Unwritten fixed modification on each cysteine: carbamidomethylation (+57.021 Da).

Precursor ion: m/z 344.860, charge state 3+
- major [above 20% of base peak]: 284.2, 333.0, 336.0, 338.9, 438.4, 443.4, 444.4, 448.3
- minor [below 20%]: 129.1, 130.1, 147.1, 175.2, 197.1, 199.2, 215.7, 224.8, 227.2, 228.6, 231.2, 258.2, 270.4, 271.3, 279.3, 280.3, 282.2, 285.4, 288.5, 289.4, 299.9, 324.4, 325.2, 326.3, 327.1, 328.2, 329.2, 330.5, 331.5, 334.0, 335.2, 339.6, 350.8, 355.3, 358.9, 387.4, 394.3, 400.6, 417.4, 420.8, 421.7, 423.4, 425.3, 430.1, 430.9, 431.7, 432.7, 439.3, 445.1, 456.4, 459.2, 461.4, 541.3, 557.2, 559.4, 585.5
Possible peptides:
- KILTEDSAR, probability 95%
Mods: none
Intensity explained: 42%
Bonds covered: 5 of 8
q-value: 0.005
Measured neutral mass: 1031.558 Da
Termini: one end was not made by the enzyme
Assigned peaks:
333.0	y3
338.9	prec-H2O+++
284.2	b5-H2O++
448.3	y4
438.4	b4-H2O
430.1	b8++
280.3	y5-H2O++
224.8	y4++
585.5	b5
456.4	b4
355.3	b3
175.2	y1

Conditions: The sample analysed here came from Arabidopsis thaliana. Conditions of this sample: material: recombinant phototropin2 protein. Enzyme: trypsin. Spectra were acquired on LTQ Orbitrap. Fragments were measured at unit resolution, so match them within 0.5 m/z.